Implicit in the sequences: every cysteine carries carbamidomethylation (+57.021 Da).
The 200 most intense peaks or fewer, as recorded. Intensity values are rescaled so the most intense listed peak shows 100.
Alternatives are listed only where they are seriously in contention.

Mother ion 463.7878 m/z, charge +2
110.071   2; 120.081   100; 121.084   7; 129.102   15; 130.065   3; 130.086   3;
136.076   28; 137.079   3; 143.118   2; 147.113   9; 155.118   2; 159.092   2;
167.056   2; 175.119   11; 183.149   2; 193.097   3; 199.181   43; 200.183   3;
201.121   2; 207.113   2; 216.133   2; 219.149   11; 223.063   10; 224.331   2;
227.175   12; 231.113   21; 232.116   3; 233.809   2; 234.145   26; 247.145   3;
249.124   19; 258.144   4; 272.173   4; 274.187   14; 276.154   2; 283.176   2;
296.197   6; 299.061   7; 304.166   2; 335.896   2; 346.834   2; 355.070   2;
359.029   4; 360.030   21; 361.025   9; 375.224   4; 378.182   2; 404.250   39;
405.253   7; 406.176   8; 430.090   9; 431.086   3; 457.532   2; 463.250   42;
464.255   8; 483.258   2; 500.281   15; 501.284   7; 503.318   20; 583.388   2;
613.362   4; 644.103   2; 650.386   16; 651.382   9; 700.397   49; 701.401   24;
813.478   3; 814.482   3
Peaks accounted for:
y(1) 175.119
y(2) 274.187
y(4) 500.281
y(5) 613.362
y(6) 700.397
y(7) 813.478
b(2) 227.175
y(4)-NH3 483.258
b(3)-H2O 296.197
a(2) 199.181
a(2) iso1 200.183
y(4) iso1 501.284
y(6) iso1 701.401
y(7) iso1 814.482
Candidates, best first:
* LLSLPEVR - very strong
Molecular formula: C42H75N11O12
Monoisotopic mass: 925.5597 Da
Order not fixed by the main ion series: P5-E6

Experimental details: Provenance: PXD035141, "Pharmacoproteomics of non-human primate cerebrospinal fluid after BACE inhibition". The sample comes from Macaca mulatta. CSF (50 µL) digested with LysC and trypsin by FASP, desalted on C18 STAGE tips. 1 µg peptides on EASY-nLC 1000, 50 cm C18 column, 270 min gradient, Q Exactive, top 10 fragmentation, label-free quantification. Cleavage enzyme: trypsin. Fragmentation was carried out by HCD, with Q Exactive as the instrument.